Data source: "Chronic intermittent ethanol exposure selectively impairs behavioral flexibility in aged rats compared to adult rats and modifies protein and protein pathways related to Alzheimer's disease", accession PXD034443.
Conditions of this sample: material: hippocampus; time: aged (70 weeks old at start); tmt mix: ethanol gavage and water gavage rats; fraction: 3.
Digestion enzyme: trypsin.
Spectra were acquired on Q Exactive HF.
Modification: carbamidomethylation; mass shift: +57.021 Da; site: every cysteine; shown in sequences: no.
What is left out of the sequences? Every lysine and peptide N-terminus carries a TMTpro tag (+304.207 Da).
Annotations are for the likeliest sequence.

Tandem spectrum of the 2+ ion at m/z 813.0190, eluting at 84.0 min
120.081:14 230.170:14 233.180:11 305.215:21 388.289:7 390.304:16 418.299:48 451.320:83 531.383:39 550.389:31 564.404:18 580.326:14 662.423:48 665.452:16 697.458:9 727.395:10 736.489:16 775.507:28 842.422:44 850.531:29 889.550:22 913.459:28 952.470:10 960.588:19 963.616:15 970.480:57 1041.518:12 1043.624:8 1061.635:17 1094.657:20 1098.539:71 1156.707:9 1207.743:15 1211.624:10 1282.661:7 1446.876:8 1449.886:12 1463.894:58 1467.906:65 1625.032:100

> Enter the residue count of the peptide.
The peptide is 9 residues long.

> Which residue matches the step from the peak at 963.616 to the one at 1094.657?
Between the peaks lies a gap of 131.041, matching methionine (M), for which the residue mass is 131.040.

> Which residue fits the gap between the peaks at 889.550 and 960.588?
The residue matching the gap of 71.038 is alanine (A), residue mass 71.037.

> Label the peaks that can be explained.
| m/z | ion |
|---|---|
| 305.215 | tag ion |
| 390.304 | a1 |
| 418.299 | b1 |
| 451.320 | y1 |
| 531.383 | b2 |
| 564.404 | y2 |
| 662.423 | b3 |
| 665.452 | y3 |
| 736.489 | y4 |
| 775.507 | b4 |
| 850.531 | y5 |
| 889.550 | b5 |
| 960.588 | b6 |
| 963.616 | y6 |
| 1043.624 | b7-18 |
| 1061.635 | b7 |
| 1094.657 | y7 |
| 1156.707 | b8-18 |
| 1207.743 | y8 |
| 1625.032 | precursor |

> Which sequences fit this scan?
LIMINATIK
Posterior probability: 99%

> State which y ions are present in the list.
y1, y2, y3, y4, y5, y6, y7 and y8.